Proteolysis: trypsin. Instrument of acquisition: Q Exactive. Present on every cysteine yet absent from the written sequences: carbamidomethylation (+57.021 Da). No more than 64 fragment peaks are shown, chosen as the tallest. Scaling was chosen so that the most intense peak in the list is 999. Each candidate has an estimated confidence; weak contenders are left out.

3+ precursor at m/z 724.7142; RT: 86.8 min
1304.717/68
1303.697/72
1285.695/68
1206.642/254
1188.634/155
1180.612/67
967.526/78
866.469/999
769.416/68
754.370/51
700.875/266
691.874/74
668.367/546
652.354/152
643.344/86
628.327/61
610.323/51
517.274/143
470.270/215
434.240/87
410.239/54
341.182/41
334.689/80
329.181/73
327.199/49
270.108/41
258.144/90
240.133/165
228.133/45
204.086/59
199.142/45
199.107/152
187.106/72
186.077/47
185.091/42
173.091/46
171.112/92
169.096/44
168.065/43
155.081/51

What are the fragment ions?
470.270 is y4; 668.367 is y6 +PT; 334.689 is y6++; 769.416 is y7 +T; 866.469 is y8 +P; 967.526 is y9 +T; 1206.642 is y12 +PAA; 1303.697 is y13 +P; 652.354 is y13++; 700.875 is y14++ +P; 258.144 is b3 +GSL; 329.181 is b4 +A; 628.327 is b7 +EAV; 1188.634 is y12-H2O; 1285.695 is y13-H2O; 643.344 is y13-H2O++; 691.874 is y14-H2O++; 240.133 is b3-H2O; 610.323 is b7-H2O; 754.370 is b9-H2O; 155.081 is int. AT-H2O; 169.096 is int. PA; 171.112 is int. AV; 173.091 is int. AT; 185.091 is int. SP; 199.107 is int. TP; 228.133 is int. AVG; 341.182 is int. VGSP; 434.240 is int. PPPAA

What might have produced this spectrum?
GSLAEAVGSPPPAATPTPTPPTR
Reliability: very high

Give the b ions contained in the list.
b3, b4 and b7.

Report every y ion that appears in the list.
y4, y6, y7, y8, y9, y12, y13 and y14.

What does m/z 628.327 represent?
The signal at m/z 628.327 corresponds to b7, namely the first 7 residues (GSLAEAV), charge 1+.

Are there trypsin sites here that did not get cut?
None present.